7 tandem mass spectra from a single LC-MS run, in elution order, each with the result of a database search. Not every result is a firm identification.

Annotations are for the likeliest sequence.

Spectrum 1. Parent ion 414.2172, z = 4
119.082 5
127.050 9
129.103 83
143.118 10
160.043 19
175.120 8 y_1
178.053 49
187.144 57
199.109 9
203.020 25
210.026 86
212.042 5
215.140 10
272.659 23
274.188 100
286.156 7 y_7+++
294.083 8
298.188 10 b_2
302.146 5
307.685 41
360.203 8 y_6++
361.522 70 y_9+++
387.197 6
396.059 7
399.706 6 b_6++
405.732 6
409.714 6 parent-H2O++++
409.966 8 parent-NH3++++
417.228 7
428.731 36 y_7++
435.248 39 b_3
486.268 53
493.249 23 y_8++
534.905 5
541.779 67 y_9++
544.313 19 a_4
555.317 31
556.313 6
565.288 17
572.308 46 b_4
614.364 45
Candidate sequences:
1) [Formyl]-IRHHPEHFSGRPR (0.85)
Theoretical neutral mass: 1652.8396 Da | Precursor mass error: +0.0 ppm | Neutral mass: 1652.840 Da | Order not fixed by the main ion series: I1-R2, F8-P12

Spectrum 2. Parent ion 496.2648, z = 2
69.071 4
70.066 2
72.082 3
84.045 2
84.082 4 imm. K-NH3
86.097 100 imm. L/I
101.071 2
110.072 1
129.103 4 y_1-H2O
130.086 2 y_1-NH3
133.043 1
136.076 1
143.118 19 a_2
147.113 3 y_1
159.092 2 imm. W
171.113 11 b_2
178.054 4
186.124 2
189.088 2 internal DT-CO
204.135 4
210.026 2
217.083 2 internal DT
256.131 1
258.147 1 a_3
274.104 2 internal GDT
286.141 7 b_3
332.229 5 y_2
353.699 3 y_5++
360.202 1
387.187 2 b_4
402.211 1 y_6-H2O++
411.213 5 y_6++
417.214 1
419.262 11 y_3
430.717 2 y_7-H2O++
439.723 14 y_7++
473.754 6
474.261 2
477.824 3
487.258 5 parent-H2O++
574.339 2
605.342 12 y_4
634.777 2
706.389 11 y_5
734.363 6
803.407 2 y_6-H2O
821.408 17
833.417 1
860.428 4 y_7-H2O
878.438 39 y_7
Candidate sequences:
1) IGDTWSK[Carbamidomethyl]K (0.75)
Neutral mass: 990.515 Da

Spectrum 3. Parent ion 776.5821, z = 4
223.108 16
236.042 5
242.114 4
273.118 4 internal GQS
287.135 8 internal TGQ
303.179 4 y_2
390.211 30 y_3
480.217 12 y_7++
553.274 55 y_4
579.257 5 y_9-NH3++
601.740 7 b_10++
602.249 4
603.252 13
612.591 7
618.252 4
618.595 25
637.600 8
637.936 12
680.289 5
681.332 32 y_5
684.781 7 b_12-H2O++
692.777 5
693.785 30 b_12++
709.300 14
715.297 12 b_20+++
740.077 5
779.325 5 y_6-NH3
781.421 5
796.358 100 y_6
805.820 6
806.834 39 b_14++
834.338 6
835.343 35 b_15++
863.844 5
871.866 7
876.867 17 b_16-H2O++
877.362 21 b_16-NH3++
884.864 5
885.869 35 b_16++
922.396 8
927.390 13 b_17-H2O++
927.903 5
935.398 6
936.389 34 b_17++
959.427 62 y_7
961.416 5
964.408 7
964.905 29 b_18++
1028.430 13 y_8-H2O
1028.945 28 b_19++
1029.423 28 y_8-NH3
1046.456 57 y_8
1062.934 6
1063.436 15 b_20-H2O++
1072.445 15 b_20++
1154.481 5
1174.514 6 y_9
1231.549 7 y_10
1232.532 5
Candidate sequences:
1) C[Carbamidomethyl]DNC[Carbamidomethyl]RRPGGEPSPEGTTGQSYN[Deamidated]QYSQR at M+1 (0.85)
Theoretical neutral mass: 3101.2952 Da | Neutral mass: 3102.299 Da (M+1 peak) | Order not fixed by the main ion series: C1-E10, P11-S12, P13-E14, Q26-R27

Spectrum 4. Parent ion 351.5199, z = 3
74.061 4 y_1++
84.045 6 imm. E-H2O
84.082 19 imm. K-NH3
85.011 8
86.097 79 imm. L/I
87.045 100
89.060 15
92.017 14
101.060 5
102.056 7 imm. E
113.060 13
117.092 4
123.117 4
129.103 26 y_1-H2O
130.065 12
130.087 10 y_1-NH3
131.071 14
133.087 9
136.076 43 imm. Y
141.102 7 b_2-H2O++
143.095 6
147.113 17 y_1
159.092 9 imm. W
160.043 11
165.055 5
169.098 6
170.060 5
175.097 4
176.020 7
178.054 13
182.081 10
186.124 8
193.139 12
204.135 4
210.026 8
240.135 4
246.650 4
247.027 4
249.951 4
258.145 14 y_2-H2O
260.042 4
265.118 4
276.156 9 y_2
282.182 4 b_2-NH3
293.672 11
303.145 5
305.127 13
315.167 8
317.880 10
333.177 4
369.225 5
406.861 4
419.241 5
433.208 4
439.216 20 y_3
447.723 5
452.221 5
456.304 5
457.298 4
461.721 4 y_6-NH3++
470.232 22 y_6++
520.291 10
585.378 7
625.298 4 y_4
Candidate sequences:
1) IK[Carbamidomethyl]EWYEK (0.50)
2) IKE[Carbamidomethyl]WYEK (0.15)
3) [Carbamidomethyl]-IKEWYEK (0.10)
Positional isomers that this scan does not fully resolve.
Neutral mass: 1051.538 Da

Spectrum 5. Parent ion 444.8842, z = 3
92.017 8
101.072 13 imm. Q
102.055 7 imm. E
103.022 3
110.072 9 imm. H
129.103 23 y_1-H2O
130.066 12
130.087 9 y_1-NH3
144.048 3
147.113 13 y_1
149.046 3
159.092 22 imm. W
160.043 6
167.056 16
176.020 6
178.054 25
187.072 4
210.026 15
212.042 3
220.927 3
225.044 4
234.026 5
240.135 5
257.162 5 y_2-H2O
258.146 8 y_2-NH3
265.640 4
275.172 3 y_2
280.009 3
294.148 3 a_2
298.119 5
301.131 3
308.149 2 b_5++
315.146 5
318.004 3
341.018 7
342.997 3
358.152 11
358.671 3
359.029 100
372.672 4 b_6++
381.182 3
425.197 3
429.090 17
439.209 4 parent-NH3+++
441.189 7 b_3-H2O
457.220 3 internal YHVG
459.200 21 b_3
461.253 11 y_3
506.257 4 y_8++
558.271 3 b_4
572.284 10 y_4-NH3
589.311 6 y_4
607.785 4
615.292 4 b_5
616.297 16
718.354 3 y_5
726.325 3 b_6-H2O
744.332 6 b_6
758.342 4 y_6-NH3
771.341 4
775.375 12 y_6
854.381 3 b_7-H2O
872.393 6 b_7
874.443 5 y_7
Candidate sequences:
1) [Carbamidomethyl]-TYHVGEQWQK (0.40)
2) TYH[Carbamidomethyl]VGEQWQK (0.20)
Positional isomers that this scan does not fully resolve.
Neutral mass: 1331.631 Da

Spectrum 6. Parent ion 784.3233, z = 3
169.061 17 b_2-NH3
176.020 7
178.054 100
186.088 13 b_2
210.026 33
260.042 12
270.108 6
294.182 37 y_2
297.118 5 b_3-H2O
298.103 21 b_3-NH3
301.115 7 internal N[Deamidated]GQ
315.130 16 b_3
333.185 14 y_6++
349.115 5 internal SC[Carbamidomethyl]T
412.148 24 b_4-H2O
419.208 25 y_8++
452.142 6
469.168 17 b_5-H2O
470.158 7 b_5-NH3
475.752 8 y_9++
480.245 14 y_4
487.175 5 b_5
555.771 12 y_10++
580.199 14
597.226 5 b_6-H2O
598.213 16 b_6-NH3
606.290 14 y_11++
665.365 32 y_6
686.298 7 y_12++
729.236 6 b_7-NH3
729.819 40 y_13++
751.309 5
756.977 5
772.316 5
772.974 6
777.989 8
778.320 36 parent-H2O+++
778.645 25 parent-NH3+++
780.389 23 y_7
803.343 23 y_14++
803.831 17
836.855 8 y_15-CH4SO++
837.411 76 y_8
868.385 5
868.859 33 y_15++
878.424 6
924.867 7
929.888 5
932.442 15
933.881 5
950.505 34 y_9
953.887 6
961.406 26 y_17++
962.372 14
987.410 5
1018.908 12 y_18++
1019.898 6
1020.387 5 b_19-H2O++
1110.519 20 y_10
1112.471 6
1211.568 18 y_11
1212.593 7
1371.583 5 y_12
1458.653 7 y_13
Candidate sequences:
1) QGEN[Deamidated]GQMM[Oxidation]SC[Carbamidomethyl]TC[Carbamidomethyl]LGN[Deamidated]GKGEFK (0.90)
2) QGEN[Deamidated]GQM[Oxidation]MSC[Carbamidomethyl]TC[Carbamidomethyl]LGN[Deamidated]GKGEFK (0.05)
Positional isomers that this scan does not fully resolve.
Theoretical neutral mass: 2349.9334 Da | Precursor mass error: +6.2 ppm | Neutral mass: 2349.948 Da | Order not fixed by the main ion series: Q1-G2, G16-K17, G18-E19, F20-K21

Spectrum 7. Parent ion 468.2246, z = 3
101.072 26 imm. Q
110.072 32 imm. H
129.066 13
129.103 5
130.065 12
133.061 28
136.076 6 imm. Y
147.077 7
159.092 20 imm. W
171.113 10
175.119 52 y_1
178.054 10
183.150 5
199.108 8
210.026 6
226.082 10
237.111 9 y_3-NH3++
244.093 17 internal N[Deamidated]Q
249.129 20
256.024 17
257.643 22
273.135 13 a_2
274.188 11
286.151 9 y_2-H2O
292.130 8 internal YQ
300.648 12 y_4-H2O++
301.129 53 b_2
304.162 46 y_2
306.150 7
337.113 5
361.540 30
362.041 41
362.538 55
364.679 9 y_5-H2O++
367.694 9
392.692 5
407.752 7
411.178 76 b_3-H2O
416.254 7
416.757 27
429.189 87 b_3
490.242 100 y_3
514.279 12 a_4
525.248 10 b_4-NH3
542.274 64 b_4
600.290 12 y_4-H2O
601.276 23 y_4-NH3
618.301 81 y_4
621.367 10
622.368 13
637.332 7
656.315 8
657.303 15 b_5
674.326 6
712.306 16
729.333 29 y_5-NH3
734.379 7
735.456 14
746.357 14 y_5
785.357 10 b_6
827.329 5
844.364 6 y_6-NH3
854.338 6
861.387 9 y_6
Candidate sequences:
1) HYQIN[Deamidated]QQWER (0.98)
Theoretical neutral mass: 1401.6426 Da | Precursor mass error: +6.7 ppm | Neutral mass: 1401.652 Da | Order not fixed by the main ion series: H1-Y2

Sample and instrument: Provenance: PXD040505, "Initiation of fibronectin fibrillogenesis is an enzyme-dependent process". Source organism: Homo sapiens. The proteins had been digested by trypsin. Ion dissociation was performed by HCD.